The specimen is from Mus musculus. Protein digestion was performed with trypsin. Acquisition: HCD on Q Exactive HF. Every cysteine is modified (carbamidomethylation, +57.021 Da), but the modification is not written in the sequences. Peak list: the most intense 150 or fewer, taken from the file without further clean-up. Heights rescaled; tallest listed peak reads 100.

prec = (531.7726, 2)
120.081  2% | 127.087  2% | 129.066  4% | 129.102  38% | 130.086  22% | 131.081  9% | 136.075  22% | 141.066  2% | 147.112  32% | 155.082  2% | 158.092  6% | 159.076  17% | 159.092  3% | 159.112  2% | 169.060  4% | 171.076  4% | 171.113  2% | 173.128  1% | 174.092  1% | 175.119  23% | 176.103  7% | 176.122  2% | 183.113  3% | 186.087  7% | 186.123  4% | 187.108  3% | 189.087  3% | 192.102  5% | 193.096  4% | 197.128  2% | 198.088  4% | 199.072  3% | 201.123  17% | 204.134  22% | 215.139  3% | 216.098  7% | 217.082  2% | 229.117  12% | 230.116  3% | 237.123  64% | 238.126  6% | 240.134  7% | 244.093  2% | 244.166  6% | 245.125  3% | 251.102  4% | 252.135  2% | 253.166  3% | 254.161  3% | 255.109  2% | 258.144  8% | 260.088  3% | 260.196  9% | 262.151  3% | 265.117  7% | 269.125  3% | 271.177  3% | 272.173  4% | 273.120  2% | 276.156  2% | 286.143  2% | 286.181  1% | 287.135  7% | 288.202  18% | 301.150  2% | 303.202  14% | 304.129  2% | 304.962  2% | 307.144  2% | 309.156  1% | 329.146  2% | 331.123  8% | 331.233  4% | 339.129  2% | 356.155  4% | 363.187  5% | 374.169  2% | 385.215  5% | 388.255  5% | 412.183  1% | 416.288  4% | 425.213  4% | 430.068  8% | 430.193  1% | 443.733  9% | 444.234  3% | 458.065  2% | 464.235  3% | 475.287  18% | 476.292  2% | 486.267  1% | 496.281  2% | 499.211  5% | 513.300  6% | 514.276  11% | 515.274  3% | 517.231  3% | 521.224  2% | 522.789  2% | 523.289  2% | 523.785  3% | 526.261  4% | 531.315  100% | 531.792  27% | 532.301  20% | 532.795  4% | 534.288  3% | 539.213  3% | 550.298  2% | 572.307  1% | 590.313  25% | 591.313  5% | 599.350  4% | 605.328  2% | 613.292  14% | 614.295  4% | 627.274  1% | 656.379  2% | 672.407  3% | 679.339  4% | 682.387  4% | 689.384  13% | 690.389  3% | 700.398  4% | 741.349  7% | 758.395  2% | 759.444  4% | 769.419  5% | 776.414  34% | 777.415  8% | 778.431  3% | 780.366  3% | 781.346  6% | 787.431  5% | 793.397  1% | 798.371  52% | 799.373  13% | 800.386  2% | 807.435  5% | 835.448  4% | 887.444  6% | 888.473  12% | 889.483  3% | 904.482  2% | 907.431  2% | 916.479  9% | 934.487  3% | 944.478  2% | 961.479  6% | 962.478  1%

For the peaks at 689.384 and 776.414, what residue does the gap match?
The step is 87.030; serine (S) has residue mass 87.032 and matches it.

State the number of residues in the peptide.
Residues: 11.

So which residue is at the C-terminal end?
Lysine (K)

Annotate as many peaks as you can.
147.112 = y1, 260.196 = y2, 331.233 = y3, 388.255 = y4, 475.287 = y5, 590.313 = y6, 689.384 = y7, 776.414 = y8, 159.076 = b2, 287.135 = b3, 374.169 = b4, 129.102 = y1-18, 130.086 = y1-17, 572.307 = y6-18, 887.444 = y9-17, 443.733 = y9-18^2, 141.066 = b2-18, 269.125 = b3-18, 356.155 = b4-18, 131.081 = a2, 198.088 = SGA-18 internal, 216.098 = SGA internal, 255.109 = GQS-18 internal, 260.088 = DSG internal, 273.120 = GQS internal, 331.123 = DSGA internal, 430.193 = QSVD internal, 444.234 = y9-18^2 M+1, 476.292 = y5 M+1, 591.313 = y6 M+1, 690.389 = y7 M+1, 777.415 = y8 M+1

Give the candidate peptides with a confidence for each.
TGQSVDSGAIK [very high, 99%]
Likely co-fragmented peptide: TYGQSTYSR (2+), giving 175.119 = y1, 262.151 = y2, 265.117 = b2, 425.213 = y3, 526.261 = y4, 613.292 = y5, 741.349 = y6, 798.371 = y7